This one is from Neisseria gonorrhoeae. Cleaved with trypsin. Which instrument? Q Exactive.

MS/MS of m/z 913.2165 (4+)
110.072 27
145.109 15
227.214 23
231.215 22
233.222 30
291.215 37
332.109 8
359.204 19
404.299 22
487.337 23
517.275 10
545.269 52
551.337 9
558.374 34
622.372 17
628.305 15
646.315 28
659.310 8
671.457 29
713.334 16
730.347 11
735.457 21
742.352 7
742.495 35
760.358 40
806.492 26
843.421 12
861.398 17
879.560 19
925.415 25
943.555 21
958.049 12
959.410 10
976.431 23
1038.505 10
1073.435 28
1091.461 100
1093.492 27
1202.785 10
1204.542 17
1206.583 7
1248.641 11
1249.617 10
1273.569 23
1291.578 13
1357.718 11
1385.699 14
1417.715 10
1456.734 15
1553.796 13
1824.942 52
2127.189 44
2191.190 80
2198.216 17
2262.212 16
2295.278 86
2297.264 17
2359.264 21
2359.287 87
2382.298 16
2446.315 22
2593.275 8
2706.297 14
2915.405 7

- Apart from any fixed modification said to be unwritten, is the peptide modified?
  Yes, it bears an iTRAQ 4-plex tag on the N-terminus, oxidation on M29 and an iTRAQ 4-plex tag on K31.

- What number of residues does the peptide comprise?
  31 residues.

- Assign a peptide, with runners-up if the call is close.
  #1 [+144.1021]-VDGETNTDDLSPAPDAWSRPDIPLHALAM[+15.9949]LK[+144.1021] 99%

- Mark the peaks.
  291.215 y1, 404.299 y2, 551.337 y3, 622.372 y4, 735.457 y5, 806.492 y6, 943.555 y7, 2191.190 y18, 2262.212 y19, 2359.264 y20, 2446.315 y21, 359.204 b2, 545.269 b4, 646.315 b5, 760.358 b6, 861.398 b7, 976.431 b8, 1091.461 b9, 1204.542 b10, 1291.578 b11, 2915.405 b26, 487.337 y3-CH4SO, 558.374 y4-CH4SO, 671.457 y5-CH4SO, 742.495 y6-CH4SO, 879.560 y7-CH4SO, 2127.189 y18-CH4SO, 2198.216 y19-CH4SO, 2295.278 y20-CH4SO, 2382.298 y21-CH4SO, 628.305 b5-H2O, 742.352 b6-H2O, 959.410 b8-NH3, 1073.435 b9-H2O, 1273.569 b11-H2O, 517.275 a4, 332.109 TDD internal, 713.334 PDAWSR internal, 110.072 H immonium, 145.109 whole tag